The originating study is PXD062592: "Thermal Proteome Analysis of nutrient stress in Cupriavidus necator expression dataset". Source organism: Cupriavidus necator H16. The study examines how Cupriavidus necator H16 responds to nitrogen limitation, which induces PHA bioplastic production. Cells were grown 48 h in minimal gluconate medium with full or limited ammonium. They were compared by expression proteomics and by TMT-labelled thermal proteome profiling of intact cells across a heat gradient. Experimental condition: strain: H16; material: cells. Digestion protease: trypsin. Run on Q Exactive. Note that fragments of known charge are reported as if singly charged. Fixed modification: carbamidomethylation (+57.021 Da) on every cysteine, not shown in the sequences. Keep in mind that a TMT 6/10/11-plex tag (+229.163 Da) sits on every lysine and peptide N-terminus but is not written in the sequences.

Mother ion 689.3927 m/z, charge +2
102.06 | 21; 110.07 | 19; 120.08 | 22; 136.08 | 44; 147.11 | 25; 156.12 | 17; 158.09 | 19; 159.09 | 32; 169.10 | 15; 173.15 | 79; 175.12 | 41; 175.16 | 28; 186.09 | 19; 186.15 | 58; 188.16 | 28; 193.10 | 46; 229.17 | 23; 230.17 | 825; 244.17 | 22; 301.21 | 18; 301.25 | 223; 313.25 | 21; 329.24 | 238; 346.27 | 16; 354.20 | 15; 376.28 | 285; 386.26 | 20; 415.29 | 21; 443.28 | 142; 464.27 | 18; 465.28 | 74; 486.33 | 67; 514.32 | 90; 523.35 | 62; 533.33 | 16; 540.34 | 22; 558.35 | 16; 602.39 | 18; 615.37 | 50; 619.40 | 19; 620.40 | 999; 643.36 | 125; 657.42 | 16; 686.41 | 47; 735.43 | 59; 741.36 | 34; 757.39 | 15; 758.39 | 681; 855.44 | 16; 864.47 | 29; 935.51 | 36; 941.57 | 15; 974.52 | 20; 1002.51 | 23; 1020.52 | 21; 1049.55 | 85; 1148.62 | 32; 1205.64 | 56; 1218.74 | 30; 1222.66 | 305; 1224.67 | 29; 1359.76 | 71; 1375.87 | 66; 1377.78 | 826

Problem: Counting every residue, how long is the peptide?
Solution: The peptide is 8 residues long.

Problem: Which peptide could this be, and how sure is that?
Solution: VNAEDPFK
Assignment confidence: 99%
Other candidates: nothing close

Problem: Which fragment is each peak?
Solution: Imm-E 102.06, Imm-F 120.08, internal NA-28 158.09, internal NA 186.09, intact tag 230.17, a1 301.25, b1 329.24, y1 376.28, a2 415.29, b2 443.28, a3 486.33, b3 514.32, y2 523.35, y3-18 602.39, a4 615.37, y3 620.40, b4 643.36, y4 735.43, b5-17 741.36, b5 758.39, b6 855.44, y5 864.47, y6 935.51, a7 974.52, b7 1002.51, y7 1049.55, p 1377.78

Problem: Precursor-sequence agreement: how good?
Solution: Theoretical m/z 689.3926; mass error +0.2 ppm.

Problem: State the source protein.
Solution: Biotin carboxylase (accC2, Q0K6X4), residues 339 to 346.